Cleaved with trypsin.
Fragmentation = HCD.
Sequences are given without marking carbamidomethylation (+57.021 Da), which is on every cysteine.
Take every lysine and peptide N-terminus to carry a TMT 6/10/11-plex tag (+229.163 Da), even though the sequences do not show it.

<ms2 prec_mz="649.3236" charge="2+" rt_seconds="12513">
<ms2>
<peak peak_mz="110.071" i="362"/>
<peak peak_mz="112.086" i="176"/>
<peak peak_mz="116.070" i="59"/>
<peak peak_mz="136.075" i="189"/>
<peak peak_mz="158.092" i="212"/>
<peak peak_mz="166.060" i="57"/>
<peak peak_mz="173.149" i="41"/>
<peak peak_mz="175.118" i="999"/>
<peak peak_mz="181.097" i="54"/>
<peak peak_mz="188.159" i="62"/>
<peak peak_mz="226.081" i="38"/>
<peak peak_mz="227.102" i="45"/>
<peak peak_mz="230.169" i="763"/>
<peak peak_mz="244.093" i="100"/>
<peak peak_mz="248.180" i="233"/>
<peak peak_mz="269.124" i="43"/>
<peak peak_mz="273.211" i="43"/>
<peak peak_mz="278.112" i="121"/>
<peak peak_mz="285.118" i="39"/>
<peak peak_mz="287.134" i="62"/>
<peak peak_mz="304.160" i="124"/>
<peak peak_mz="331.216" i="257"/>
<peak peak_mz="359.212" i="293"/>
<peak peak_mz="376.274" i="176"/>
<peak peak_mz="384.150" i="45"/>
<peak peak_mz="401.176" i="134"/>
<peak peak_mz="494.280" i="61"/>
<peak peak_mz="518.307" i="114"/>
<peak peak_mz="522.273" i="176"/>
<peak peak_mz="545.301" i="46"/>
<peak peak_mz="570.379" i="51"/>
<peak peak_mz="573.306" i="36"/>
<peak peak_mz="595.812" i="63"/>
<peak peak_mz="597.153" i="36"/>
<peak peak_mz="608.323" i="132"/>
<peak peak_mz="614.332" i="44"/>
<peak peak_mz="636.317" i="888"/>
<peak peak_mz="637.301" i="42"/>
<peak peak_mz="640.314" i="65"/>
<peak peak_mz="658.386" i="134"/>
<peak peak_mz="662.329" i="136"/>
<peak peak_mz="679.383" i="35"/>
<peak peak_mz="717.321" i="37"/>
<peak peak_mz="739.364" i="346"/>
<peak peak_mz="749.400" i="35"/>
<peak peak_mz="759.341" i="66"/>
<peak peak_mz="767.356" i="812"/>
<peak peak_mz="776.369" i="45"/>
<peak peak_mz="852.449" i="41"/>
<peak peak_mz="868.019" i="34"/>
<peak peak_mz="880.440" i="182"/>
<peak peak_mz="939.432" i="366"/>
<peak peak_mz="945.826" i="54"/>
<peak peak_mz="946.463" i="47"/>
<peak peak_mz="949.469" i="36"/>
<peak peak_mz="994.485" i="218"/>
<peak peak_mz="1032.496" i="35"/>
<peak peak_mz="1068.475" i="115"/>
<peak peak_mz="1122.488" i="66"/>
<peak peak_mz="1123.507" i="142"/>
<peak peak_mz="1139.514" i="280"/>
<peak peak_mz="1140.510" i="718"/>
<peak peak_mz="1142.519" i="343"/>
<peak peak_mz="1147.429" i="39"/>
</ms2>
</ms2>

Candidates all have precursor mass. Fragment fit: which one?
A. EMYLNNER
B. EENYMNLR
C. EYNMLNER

The answer is C, EYNMLNER.

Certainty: high, 99%
What each peak is: {"112.086": "R-NH3 immonium", "136.075": "Y immonium", "158.092": "y1-NH3", "175.118": "y1", "226.081": "int(NE-H2O)", "230.169": "whole tag", "244.093": "int(NE)", "278.112": "int(YN)", "287.134": "y2-NH3", "304.160": "y2", "331.216": "a1", "359.212": "b1", "401.176": "y3-NH3", "494.280": "a2", "522.273": "b2", "608.323": "a3", "636.317": "b3", "640.314": "precursor-H2O^2", "662.329": "y5", "739.364": "a4", "759.341": "y6-NH3", "767.356": "b4", "776.369": "y6", "852.449": "a5", "880.440": "b5", "939.432": "y7", "994.485": "b6"}